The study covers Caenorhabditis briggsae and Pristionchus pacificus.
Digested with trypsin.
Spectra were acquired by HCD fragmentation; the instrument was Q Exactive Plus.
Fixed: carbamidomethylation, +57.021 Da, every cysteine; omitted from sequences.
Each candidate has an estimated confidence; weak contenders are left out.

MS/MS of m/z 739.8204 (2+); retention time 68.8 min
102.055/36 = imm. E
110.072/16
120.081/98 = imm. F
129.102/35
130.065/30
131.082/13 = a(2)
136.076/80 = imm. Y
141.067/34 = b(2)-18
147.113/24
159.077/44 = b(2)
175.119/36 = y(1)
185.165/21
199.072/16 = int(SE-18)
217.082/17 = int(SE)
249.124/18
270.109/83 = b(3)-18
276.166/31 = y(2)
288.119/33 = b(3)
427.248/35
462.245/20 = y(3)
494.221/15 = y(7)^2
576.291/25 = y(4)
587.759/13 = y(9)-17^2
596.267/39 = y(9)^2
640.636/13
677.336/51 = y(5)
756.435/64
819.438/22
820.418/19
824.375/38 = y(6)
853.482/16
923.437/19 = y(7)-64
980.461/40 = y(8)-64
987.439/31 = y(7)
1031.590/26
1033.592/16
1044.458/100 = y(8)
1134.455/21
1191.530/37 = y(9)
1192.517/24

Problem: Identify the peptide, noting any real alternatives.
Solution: ASEFGYM(ox)TNWTR
Match confidence: 99%

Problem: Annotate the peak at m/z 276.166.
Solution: The annotation at m/z 276.166 is y(2), which stands for the last 2 residues (TR), charge 1+.